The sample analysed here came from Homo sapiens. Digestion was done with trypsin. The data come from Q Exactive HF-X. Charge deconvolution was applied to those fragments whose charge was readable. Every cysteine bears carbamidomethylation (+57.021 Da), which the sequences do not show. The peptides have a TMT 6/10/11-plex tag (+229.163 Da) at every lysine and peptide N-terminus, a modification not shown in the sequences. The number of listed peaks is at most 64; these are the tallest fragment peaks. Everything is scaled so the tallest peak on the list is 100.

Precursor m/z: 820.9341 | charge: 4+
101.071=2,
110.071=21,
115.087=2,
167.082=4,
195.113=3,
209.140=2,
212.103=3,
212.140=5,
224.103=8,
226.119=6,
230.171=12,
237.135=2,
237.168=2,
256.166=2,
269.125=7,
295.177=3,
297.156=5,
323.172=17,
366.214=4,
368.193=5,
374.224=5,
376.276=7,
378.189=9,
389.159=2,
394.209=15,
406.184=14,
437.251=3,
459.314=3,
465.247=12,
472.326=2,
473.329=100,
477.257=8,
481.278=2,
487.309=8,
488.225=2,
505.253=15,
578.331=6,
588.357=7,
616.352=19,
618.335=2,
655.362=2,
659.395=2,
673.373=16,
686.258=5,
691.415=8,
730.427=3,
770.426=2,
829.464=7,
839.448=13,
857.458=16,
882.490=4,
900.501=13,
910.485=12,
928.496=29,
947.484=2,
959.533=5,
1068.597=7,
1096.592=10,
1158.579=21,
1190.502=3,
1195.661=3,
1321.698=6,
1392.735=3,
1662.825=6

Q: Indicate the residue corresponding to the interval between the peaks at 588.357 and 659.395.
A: The observed gap, 71.038, agrees with the residue mass of alanine (A), 71.037.

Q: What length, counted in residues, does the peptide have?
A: 29 residues in total.

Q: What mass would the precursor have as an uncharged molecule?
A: With 1.00728 as the proton mass, (m/z − 1.00728) × 4 = 3279.707 Da.

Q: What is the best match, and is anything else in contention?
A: GSLEGPSAPPQAALLPGNHVPNGCAADPK
Assignment confidence: 99%
Lower-ranked matches: none

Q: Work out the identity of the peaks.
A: {"y(1)": 376.276, "y(2)": 473.329, "y(2) 2+": 237.168, "y(3)": 588.357, "y(4)": 659.395, "y(5)": 730.427, "y(7)": 947.484, "y(9)": 1158.579, "y(14)": 1662.825, "b(2)": 374.224, "b(3)": 487.309, "b(4)": 616.352, "b(5)": 673.373, "b(6)": 770.426, "b(7)": 857.458, "b(8)": 928.496, "b(12)": 1321.698, "b(13)": 1392.735, "b(5)-H2O": 655.362, "b(7)-H2O": 839.448, "b(8)-H2O": 910.485, "a(3)": 459.314, "a(7)": 829.464, "a(8)": 900.501, "int. PP": 195.113, "int. HV-CO": 209.140, "int. PN": 212.103, "int. PQ": 226.119, "int. HV": 237.135, "int. AAL": 256.166, "int. PGN": 269.125, "int. PQA": 297.156, "int. PPQ": 323.172, "int. PQAA": 368.193, "int. APPQ": 394.209, "int. PGNH": 406.184, "int. PPQAA": 465.247, "int. PQAAL": 481.278, "int. PGNHV": 505.253, "int. PPQAAL": 578.331, "immonium Q": 101.071, "immonium H": 110.071, "whole tag": 230.171}

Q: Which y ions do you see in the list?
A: y1, y2, y3, y4, y5, y7, y9 and y14.

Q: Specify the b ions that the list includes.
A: b2, b3, b4, b5, b6, b7, b8, b12 and b13.

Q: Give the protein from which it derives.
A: Espin (ESPN, B1AK53), residues 562 to 590.

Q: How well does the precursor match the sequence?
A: The calculated m/z comes out at 820.9342, for an error of -0.1 ppm.